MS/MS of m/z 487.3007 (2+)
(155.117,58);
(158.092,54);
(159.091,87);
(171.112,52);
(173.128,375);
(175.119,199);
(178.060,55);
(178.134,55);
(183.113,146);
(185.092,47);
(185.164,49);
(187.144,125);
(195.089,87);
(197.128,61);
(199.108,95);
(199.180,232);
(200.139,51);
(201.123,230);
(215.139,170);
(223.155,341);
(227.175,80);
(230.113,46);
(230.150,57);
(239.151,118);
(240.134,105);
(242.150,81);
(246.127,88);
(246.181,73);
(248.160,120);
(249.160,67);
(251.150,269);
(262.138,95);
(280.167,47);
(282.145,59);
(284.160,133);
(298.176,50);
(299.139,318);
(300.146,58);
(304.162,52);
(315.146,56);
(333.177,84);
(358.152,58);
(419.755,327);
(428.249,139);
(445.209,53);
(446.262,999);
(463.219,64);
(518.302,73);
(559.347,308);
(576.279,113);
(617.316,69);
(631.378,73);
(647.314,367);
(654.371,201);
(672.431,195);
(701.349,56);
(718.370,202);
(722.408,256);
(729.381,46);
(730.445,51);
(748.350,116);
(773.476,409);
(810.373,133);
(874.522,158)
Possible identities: {"VTTLIPTTK": 0.99}
PTMs: none | Molecular formula: C44H80N10O14 | Theoretical neutral mass: 972.5855 Da | Share of listed intensity explained: 36% | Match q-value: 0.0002 | Protein match: asparagine--tRNA ligase (LOC104239365, A0A1U7XZ96) | Precursor neutral mass: 972.587 Da | Stretches of unproven order: P6-T7, T8-K9
Annotation:
ion	m/z
a2	173.128
b2-18	183.113
b2	201.123
y2-18	230.150
y2	248.160
b3-18	284.160
y4-18	428.249
y4	446.262
y5	559.347
y6	672.431
y7	773.476
y8	874.522

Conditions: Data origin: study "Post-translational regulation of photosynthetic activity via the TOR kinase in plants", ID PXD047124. This one is from Nicotiana benthamiana. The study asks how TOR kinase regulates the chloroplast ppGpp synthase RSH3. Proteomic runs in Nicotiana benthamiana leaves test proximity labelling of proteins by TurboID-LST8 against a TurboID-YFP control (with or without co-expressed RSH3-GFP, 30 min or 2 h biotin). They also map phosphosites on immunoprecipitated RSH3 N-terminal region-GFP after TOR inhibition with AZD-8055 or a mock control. Experimental condition: material: leaf; treatment: biotin labelling; time: 30 min; extract: streptavidin enrichment of biotinylated proteins. The protease here was trypsin. Instrument: Q Exactive (fragmentation by HCD).